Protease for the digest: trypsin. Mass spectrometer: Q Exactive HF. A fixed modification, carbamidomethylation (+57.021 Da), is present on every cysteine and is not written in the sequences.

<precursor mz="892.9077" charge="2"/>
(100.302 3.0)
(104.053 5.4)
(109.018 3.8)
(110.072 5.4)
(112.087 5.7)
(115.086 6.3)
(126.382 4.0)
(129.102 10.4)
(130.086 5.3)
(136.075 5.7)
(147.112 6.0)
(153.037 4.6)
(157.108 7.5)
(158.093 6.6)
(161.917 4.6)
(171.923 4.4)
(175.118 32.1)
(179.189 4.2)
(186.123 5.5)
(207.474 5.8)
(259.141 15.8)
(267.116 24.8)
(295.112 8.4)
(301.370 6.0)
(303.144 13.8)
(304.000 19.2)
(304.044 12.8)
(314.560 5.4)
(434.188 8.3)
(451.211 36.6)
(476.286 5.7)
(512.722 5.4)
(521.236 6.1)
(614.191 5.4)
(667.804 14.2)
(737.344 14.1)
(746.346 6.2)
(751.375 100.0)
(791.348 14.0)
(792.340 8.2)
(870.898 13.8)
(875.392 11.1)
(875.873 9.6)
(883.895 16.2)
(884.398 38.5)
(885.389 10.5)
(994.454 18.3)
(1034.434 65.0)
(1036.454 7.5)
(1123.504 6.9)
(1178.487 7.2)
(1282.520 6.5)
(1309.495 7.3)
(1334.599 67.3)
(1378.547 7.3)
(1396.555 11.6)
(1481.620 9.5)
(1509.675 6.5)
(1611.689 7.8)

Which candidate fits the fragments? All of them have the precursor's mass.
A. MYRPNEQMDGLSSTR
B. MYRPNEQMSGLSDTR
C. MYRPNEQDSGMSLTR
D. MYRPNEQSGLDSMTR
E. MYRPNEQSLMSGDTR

Selected: C, MYRPNEQDSGMSLTR.

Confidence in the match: firm
Marked peaks: {"imm. M": 104.05, "imm. R-NH3": 112.09, "imm. Y": 136.08, "y1-H2O": 157.11, "y1-NH3": 158.09, "y1": 175.12, "y2-NH3": 259.14, "a2": 267.12, "b2": 295.11, "b3-NH3": 434.19, "b3": 451.21, "y4": 476.29, "y12²⁺": 667.80, "y13-NH3²⁺": 737.34, "y7": 751.38, "b6": 791.35, "prec-H2O²⁺": 883.90, "prec-NH3²⁺": 884.40, "y9": 994.45, "b8": 1034.43, "y10": 1123.50, "b10": 1178.49, "y12": 1334.60, "b12-H2O": 1378.55, "b12": 1396.56}